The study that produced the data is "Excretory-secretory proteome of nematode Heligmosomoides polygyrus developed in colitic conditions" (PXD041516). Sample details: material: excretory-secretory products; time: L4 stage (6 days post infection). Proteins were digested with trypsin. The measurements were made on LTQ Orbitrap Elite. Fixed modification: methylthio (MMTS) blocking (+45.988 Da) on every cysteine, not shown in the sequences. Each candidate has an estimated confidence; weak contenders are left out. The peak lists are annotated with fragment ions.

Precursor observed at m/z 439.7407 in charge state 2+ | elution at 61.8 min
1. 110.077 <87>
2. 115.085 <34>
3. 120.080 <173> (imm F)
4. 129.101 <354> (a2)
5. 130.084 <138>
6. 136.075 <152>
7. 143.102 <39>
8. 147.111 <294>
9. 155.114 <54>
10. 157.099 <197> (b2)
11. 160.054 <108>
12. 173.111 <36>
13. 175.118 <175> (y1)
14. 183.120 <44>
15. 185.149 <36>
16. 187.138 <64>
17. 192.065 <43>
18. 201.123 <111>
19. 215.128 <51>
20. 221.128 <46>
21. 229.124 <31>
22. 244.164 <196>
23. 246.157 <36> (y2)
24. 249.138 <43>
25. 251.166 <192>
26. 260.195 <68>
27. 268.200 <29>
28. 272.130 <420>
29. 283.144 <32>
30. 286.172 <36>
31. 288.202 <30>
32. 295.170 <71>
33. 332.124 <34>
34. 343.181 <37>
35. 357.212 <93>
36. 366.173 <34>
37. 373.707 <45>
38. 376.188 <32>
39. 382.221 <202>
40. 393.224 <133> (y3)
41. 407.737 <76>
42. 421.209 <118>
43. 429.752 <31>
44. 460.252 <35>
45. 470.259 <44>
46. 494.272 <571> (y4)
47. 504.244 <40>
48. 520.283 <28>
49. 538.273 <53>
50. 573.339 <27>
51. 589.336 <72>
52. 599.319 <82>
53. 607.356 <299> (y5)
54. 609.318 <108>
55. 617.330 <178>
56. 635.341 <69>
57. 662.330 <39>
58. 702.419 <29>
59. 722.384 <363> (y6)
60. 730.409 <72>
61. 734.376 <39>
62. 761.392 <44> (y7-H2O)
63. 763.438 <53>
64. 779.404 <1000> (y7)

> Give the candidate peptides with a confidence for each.
VGDITFAR
ID confidence: very strong, 99%

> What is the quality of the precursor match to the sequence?
Error +1.2 ppm vs. calculated m/z 439.7402.

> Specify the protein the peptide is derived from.
Lipase_3 domain-containing protein (HPBE_LOCUS8983, A0A183FNC2), residues 155 to 162.

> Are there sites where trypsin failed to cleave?
Missed cleavages: none.